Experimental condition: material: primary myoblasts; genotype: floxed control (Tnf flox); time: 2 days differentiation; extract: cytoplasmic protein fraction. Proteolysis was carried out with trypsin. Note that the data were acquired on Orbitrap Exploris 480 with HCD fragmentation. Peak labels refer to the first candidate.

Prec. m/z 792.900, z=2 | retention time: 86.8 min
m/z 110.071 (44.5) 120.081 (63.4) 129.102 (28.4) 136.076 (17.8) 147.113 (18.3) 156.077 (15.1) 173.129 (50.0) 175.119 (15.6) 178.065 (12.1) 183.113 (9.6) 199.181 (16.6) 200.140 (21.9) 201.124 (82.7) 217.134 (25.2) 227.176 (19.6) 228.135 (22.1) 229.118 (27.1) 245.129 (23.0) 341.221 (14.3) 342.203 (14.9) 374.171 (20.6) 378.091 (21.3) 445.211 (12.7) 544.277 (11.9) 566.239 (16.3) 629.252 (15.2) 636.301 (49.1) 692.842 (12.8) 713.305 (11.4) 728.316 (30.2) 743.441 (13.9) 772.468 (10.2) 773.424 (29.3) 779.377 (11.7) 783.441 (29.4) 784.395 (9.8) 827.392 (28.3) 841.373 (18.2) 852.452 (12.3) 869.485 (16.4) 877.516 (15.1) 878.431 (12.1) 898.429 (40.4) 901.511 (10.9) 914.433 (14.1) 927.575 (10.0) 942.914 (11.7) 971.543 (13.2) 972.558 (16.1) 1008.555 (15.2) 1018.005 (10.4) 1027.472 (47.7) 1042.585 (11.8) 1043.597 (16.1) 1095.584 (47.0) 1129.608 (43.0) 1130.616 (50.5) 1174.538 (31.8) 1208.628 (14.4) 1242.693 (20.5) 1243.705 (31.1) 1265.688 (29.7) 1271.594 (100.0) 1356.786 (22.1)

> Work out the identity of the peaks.
120.081 imm. F, 136.076 imm. Y, 173.129 a2, 175.119 y1, 183.113 b2-H2O, 201.124 b2, 374.171 internal PFE, 445.211 internal PFEA, 544.277 internal PFEAV, 629.252 y4, 636.301 y10++, 692.842 y11++, 728.316 y5, 784.395 precursor-NH3++, 827.392 y6, 898.429 y7, 1027.472 y8, 1174.538 y9, 1271.594 y10

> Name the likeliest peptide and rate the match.
SILPFEAVVC(cam)MYR (99%)

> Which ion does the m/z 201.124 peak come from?
m/z 201.124 is due to b2, that is, the first 2 residues (SI), charge 1+.

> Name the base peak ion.
The m/z 1271.594 peak is y10, meaning the last 10 residues (PFEAVVCMYR), charge 1+.

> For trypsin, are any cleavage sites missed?
It has none.

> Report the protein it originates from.
Retinol dehydrogenase 10 (Rdh10, Q8VCH7), residues 301 to 313.